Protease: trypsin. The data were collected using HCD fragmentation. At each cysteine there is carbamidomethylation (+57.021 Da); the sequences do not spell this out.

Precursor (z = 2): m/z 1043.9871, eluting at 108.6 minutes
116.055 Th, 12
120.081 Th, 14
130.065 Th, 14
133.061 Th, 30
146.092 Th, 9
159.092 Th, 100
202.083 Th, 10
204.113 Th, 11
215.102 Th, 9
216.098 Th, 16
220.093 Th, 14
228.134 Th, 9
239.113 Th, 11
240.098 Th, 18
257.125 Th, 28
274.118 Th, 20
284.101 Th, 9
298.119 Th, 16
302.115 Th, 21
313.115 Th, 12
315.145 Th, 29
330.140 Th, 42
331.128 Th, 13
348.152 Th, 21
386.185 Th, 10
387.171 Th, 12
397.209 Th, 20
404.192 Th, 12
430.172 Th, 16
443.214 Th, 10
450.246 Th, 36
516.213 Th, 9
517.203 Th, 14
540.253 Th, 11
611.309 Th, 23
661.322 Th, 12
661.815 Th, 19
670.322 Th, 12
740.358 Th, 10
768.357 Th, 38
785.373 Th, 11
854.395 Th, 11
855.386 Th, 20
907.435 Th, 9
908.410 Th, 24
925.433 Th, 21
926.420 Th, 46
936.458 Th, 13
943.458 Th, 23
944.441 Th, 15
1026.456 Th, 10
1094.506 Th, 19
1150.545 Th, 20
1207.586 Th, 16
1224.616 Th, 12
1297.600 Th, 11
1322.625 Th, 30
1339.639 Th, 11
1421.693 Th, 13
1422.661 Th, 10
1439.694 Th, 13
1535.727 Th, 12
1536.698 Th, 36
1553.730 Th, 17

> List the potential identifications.
QQFPFHSAPALDVDWQSN - very high

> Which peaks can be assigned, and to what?
- y1 +N, 133.061
- y2 +S, 220.093
- y3 +Q, 348.152
- b2 +QQ, 257.125
- b3 +F, 404.192
- b6 +PFH, 785.373
- b11, 1224.616
- b12 +D, 1339.639
- b12²⁺, 670.322
- b14 +VD, 1553.730
- y2-H2O, 202.083
- y3-H2O, 330.140
- y3-NH3, 331.128
- y4-H2O, 516.213
- y4-NH3, 517.203
- b2-H2O, 239.113
- b2-NH3, 240.098
- b3-H2O, 386.185
- b3-NH3, 387.171
- b6-NH3, 768.357
- b7-H2O, 854.395
- b7-NH3, 855.386
- b8-H2O, 925.433
- b8-NH3, 926.420
- b10-NH3, 1094.506
- b11-NH3, 1207.586
- b12-NH3, 1322.625
- b12-H2O²⁺, 661.322
- b12-NH3²⁺, 661.815
- b13-NH3, 1421.693
- b14-H2O, 1535.727
- b14-NH3, 1536.698
- internal DV, 215.102
- internal QS, 216.098
- internal DW-CO, 274.118
- internal DW, 302.115
- internal WQ, 315.145
- internal PALD, 397.209
- internal DWQ, 430.172
- internal LDVD, 443.214
- internal PFHSA, 540.253
- immonium F, 120.081
- immonium W, 159.092

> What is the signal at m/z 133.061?
m/z 133.061 is identified as y1, representing the last residue (N), charge 1+.